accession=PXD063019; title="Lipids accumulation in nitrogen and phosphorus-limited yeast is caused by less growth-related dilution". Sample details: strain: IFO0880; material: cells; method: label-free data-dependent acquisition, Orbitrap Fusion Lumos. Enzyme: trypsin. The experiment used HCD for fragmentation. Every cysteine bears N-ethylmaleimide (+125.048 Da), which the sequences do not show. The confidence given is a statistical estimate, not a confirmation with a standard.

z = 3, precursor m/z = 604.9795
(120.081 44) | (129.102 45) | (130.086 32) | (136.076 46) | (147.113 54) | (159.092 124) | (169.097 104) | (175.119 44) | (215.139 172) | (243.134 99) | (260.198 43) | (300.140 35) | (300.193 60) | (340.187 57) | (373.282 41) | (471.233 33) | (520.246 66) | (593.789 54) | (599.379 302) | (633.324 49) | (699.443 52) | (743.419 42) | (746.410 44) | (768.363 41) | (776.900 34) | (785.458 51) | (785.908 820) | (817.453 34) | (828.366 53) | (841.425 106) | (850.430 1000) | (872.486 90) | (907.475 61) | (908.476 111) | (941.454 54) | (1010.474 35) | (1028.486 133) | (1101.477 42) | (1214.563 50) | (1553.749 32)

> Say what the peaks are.
850.430 (y14^2+), 785.908 (y13^2+), 599.379 (y5), 215.139 (a2), 1028.486 (b9), 159.092 (immonium W), 841.425 (y14-H2O^2+), 243.134 (b2), 872.486 (y7), 300.193 (y5^2+), 340.187 (int PEL), 941.454 (b8), 147.113 (y1), 785.458 (y6), 1214.563 (b10), 129.102 (y1-H2O), 260.198 (y2), 373.282 (y3), 768.363 (b13-H2O^2+), 1010.474 (b9-H2O), 776.900 (y13-H2O^2+), 471.233 (b8^2+), 1553.749 (b13), 130.086 (y1-NH3)

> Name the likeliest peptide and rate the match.
#1 IEGRPWSDSWPELLK	confident

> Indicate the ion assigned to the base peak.
At m/z 850.430 the ion is y14^2+, which denotes the last 14 residues (EGRPWSDSWPELLK), charge 2+.